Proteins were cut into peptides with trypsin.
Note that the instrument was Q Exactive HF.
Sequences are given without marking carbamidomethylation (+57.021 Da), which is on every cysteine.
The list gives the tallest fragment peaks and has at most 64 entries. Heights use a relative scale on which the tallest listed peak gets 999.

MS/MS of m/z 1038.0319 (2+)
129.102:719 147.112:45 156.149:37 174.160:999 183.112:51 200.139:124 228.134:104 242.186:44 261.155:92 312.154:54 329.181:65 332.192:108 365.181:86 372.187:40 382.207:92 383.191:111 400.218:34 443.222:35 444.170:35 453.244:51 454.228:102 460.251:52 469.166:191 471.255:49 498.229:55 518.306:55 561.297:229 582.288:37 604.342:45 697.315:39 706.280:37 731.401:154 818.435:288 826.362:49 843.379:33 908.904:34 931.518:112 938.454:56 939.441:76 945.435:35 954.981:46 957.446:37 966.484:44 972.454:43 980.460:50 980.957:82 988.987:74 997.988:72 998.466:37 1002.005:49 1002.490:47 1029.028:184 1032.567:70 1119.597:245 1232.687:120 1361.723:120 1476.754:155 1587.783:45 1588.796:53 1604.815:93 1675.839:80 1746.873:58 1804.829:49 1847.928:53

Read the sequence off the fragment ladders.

Neutral precursor mass: 2074.049 Da, from m/z 1038.0319 at charge 2+.

y series from the C-terminal end, starting value H2O + H+ (19.018):
y1 147.112: +128.094 = K
y2 261.155: +114.043 = N
y3 332.192: +71.037 = A
y4 460.251: +128.059 = Q
y5 561.297: +101.046 = T
y7 731.401: +170.104 = a gap that fits A + V, or G + L/I (order open)
y8 818.435: +87.034 = S
y9 931.518: +113.083 = L/I
y10 1032.567: +101.049 = T
y11 1119.597: +87.030 = S
y12 1232.687: +113.090 = L/I
y13 1361.723: +129.036 = E
y14 1476.754: +115.031 = D
y15 1604.815: +128.061 = Q
y16 1675.839: +71.024 = A
y17 1746.873: +71.034 = A
y18 1847.928: +101.055 = T
From: last y ion; to: whole peptide (MH+); difference: 227.13 = a gap that fits A + R, or L/I + N, or Q + V (order open)

The b series goes from the N-terminus, and its starting value is a proton (1.007):
b2 228.134: +227.127 = a gap that fits A + R, or L/I + N, or Q + V (order open)
b3 329.181: +101.047 = T
b4 400.218: +71.037 = A
b5 471.255: +71.037 = A
b? 843.379: +372.124 = an unread stretch

These singly charged ions give only part of the sequence: (227.127 Da)TAAQDELSTLS(170.104 Da)TQANK. Any L could be I.

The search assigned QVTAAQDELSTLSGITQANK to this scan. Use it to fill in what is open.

QV weighs 227.127, for the gap of 227.127.
GI weighs 170.106, for the gap of 170.104.
Whole peptide: calculated 2074.054 Da, measured 2074.049.

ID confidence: high, 99%
Peaks accounted for:
ion	m/z
y1-18	129.102
y8	818.435
y11	1119.597
y5	561.297
precursor-18(2+)	1029.028
y14	1476.754
y7	731.401
a2	200.139
y13	1361.723
y12	1232.687
y9	931.518
b4-17	383.191
y3	332.192
b2	228.134
b5-17	454.228
y15	1604.815
y2	261.155
b4-18	382.207
y16	1675.839
b9-17	939.441
y10	1032.567
b3	329.181
y17	1746.873
b9-18	938.454
b3-17	312.154
y18	1847.928
y15-17 M+1	1588.796
y4	460.251
b5-18	453.244
b5	471.255
b8-17	826.362
y1	147.112
y15-17	1587.783
internal-TAAQ	372.187
b7-17	697.315
b6-17	582.288
y4-17	443.222
internal-AQDE	444.170
b4	400.218
b8	843.379